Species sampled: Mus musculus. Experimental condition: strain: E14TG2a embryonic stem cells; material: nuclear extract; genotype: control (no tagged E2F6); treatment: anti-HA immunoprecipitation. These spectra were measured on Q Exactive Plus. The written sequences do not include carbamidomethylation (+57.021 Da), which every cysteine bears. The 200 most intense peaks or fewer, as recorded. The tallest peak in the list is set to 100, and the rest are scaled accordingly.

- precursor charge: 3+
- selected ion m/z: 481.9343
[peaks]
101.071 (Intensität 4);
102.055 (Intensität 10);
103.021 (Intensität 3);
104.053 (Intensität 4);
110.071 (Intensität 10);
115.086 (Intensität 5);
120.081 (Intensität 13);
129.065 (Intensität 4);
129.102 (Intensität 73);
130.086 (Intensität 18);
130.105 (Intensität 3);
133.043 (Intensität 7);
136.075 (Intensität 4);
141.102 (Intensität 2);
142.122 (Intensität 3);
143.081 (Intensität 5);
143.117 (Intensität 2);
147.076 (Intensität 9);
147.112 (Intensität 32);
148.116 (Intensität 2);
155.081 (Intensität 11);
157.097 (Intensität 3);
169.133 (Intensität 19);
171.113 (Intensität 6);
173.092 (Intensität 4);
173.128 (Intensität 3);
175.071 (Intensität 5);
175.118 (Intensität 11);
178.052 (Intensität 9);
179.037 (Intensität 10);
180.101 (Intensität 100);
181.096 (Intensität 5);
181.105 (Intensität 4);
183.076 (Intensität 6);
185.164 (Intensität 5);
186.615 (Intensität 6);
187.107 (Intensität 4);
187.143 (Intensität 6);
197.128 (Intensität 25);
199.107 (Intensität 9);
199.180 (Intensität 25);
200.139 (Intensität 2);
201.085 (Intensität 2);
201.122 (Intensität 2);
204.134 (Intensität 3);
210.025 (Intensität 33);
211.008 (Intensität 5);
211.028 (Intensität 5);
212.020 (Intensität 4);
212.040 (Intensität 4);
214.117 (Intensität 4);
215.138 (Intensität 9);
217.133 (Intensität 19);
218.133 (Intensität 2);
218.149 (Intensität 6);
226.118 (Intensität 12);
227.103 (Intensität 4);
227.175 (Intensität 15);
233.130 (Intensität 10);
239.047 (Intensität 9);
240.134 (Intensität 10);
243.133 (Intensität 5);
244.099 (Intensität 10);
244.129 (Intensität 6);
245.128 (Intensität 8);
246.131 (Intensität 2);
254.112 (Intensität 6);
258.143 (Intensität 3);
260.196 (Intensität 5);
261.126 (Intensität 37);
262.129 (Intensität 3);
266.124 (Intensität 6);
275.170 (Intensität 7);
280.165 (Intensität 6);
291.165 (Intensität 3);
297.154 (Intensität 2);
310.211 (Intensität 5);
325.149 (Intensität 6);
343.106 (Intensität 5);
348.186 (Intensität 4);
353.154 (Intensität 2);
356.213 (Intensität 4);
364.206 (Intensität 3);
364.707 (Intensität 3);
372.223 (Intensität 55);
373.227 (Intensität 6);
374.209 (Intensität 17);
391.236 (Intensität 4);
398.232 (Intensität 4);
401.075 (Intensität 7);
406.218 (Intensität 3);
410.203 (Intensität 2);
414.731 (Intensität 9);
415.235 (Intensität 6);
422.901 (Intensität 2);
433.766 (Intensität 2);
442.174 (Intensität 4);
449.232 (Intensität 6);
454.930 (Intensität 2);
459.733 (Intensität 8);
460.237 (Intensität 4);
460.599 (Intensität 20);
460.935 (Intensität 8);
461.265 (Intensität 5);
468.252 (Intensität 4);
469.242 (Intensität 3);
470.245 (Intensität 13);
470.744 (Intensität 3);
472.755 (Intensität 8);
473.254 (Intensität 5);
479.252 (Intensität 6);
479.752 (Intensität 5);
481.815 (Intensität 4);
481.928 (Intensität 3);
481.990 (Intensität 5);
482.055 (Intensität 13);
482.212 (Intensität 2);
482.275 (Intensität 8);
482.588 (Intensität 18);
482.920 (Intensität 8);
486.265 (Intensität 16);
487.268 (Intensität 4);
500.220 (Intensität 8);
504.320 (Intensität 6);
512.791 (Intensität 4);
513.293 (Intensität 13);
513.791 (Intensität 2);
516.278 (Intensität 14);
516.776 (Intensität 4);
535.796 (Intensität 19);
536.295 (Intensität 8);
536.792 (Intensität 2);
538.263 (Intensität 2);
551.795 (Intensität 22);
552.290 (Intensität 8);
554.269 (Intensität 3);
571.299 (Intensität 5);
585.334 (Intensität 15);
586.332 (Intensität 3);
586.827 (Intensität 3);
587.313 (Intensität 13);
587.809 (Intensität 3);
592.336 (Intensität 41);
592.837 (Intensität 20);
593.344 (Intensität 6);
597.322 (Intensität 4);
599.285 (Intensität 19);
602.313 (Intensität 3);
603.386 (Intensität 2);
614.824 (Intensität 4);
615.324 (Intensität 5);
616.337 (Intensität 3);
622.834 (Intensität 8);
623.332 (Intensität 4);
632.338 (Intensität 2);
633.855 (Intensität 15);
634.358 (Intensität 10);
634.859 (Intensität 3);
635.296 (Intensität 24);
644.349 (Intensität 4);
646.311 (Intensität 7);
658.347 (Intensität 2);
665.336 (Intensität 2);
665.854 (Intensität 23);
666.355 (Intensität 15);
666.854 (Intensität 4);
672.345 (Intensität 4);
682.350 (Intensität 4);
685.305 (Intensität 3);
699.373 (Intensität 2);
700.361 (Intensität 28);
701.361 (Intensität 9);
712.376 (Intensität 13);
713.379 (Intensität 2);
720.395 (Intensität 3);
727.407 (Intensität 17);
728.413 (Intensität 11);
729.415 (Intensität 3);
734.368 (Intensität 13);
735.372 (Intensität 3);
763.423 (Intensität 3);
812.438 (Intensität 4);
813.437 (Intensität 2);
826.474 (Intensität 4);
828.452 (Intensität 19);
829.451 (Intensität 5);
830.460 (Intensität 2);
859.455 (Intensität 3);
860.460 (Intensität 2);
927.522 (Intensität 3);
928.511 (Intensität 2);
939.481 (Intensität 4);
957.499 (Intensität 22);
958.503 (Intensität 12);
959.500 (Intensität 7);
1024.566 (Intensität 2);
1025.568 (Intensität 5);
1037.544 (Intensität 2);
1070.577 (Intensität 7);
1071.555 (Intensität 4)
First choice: LM(ox)LLEKDVNPGAK, 0.99
Chemical formula: C63H110N16O20S
Theoretical neutral mass: 1442.7803 Da
Share of listed intensity explained: 46%
Protein match: Serine/arginine repetitive matrix protein 2 (Srrm2, Q8BTI8)
Location: 96-108
Measured neutral mass: 1442.781 Da
Residues whose order the peaks leave open: none
Marked peaks:
- y1+, 147.112
- y2+, 218.149
- y3+, 275.170
- y4+, 372.223
- y4++, 186.615
- y5+, 486.265
- y6+, 585.334
- y7+, 700.361
- y8+, 828.452
- y8++, 414.731
- y9+, 957.499
- y9++, 479.252
- y10+, 1070.577
- y10++, 535.796
- y11++, 592.336
- y12++, 665.854
- b2+, 261.126
- b3+, 374.209
- b5+, 616.337
- b7+, 859.455
- y1-H2O+, 129.102
- y1-NH3+, 130.086
- y2-H2O+, 200.139
- y2-NH3+, 201.122
- y3-NH3+, 258.143
- y5-NH3+, 469.242
- y7-H2O+, 682.350
- y8-NH3++, 406.218
- y9-H2O+, 939.481
- y9-H2O++, 470.245
- y12-CH4SO++, 633.855
- b2-CH4SO+, 197.128
- b3-CH4SO+, 310.211
- b6-NH3+, 727.407
- b6-NH3++, 364.206
- a2+, 233.130
- prec-CH4SO+++, 460.599
- prec+++, 481.928
- int PGA, 226.118
- int LLE, 356.213
- Imm-E, 102.055
- Imm-M, 104.053
- y1-H2O+ iso1, 130.105
- y1+ iso1, 148.116
- b2+ iso1, 262.129
- y4+ iso1, 373.227
- y8++ iso1, 415.235
- prec-CH4SO+++ iso1, 460.935
- prec-CH4SO+++ iso2, 461.265
- y9-H2O++ iso1, 470.744
- y9++ iso1, 479.752
- y5+ iso1, 487.268
- y10++ iso1, 536.295
- y10++ iso2, 536.792
- y6+ iso1, 586.332
- y11++ iso1, 592.837
- y11++ iso2, 593.344
- y12-CH4SO++ iso1, 634.358
- y12-CH4SO++ iso2, 634.859
- y12++ iso1, 666.355
- y12++ iso2, 666.854
- y7+ iso1, 701.361
- b6-NH3+ iso1, 728.413
- b6-NH3+ iso2, 729.415
- y8+ iso1, 829.451
- y8+ iso2, 830.460
- b7+ iso1, 860.460
- y9+ iso1, 958.503
- y9+ iso2, 959.500